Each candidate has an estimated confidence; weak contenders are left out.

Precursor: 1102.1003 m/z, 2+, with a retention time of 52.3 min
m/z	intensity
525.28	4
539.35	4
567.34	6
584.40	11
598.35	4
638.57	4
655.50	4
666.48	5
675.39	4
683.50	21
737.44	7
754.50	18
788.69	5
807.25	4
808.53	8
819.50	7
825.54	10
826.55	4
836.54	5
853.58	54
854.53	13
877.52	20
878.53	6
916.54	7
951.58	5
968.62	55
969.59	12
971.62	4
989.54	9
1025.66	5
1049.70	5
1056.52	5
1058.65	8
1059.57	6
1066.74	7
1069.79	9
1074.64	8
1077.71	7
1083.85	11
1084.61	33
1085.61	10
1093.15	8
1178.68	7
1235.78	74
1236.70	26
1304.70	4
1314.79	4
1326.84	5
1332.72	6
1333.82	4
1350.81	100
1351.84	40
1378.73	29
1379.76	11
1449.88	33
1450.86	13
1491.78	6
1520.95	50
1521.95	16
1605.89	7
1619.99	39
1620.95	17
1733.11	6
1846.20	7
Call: KNDLIVAVN[+0.9840]GTTVGSSTSLVAR, 0.90
Mods: deamidation on N9; Error: +0.2 ppm; Matched intensity: 75%; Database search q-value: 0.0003; Protein match: Peptidase S1 and S6 chymotrypsin/Hap (H641_03038, U1FE16); Location: 286-307; Observed mass: 2202.186 Da
Explained peaks:
525.28	4	unknown
539.35	4	y11++
567.34	6	b5-NH3+
584.40	11	b5+
598.35	4	unknown
638.57	4	unknown
655.50	4	a6+
666.48	5	b6-NH3+
675.39	4	unknown
683.50	21	b6+
737.44	7	b7-NH3+
754.50	18	b7+
788.69	5	unknown
807.25	4	unknown
808.53	8	unknown
819.50	7	unknown
825.54	10	a8+
826.55	4	unknown
836.54	5	b8-NH3+
853.58	54	b8+
854.53	13	b8+ 13C
877.52	20	y9+
878.53	6	y9+ 13C
916.54	7	unknown
951.58	5	b9-NH3+
968.62	55	b9+
969.59	12	b9+ 13C
971.62	4	unknown
989.54	9	unknown
1025.66	5	b10+
1049.70	5	unknown
1056.52	5	unknown
1058.65	8	unknown
1059.57	6	unknown
1066.74	7	unknown
1069.79	9	unknown
1074.64	8	unknown
1077.71	7	y11+
1083.85	11	unknown
1084.61	33	unknown
1085.61	10	unknown
1093.15	8	p-H2O++
1178.68	7	y12+
1235.78	74	y13+
1236.70	26	y13+ 13C
1304.70	4	unknown
1314.79	4	unknown
1326.84	5	b13+
1332.72	6	y14-H2O+
1333.82	4	unknown
1350.81	100	y14+
1351.84	40	y14+ 13C
1378.73	29	unknown
1379.76	11	unknown
1449.88	33	y15+
1450.86	13	y15+ 13C
1491.78	6	unknown
1520.95	50	y16+
1521.95	16	y16+ 13C
1605.89	7	unknown
1619.99	39	y17+
1620.95	17	y17+ 13C
1733.11	6	y18+
1846.20	7	y19+

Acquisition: Sample organism: Cutibacterium granulosum DSM 20700. Cleavage enzyme: trypsin. Tandem mass spectra were obtained on Orbitrap Fusion Lumos by means of CID fragmentation. Fragment masses are of low resolution, good to about 0.5 m/z.